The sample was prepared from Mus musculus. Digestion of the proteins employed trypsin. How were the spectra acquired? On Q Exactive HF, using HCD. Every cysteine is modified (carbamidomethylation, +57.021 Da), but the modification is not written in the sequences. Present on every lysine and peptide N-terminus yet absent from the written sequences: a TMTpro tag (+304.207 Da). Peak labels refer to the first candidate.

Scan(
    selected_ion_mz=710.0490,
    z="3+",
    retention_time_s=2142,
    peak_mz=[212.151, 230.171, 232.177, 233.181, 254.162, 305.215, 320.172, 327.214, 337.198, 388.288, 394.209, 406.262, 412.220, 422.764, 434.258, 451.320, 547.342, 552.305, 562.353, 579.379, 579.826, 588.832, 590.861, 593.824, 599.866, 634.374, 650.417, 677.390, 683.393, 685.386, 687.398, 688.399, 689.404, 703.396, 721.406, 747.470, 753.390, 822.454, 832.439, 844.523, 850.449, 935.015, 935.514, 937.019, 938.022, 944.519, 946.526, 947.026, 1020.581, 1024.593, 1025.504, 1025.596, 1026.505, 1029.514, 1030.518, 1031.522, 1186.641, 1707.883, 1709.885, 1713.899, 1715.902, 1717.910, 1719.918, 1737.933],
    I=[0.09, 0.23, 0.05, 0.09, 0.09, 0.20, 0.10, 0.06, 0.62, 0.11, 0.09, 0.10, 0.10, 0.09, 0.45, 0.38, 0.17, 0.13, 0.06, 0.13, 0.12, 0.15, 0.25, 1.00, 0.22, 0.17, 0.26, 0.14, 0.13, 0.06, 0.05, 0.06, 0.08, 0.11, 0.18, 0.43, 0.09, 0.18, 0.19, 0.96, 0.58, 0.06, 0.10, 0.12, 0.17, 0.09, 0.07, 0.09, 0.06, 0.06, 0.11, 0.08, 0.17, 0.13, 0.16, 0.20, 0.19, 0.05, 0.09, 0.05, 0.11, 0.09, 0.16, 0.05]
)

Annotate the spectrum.
y1 451.320 | y2 579.379 | y3 650.417 | y4 747.470 | y5 844.523 | y5^2 422.764 | b1 434.258 | b2 547.342 | b3 634.374 | b4 721.406 | b5 850.449 | b7^2 552.305 | y2-NH3 562.353 | y8-H3PO4^2 590.861 | b4-H2O 703.396 | b5-H2O 832.439 | b8-H3PO4 1186.641 | b8-H3PO4^2 593.824 | a1 406.262 | a5 822.454 | p-H3PO4^3 677.390 | int. PR 254.162 | int. PPAQ 394.209 | tag ion 305.215

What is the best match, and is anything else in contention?
ELSSEPRT[Phospho]PPAQK [0.99]

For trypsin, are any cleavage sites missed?
Missed sites: 1, after R7.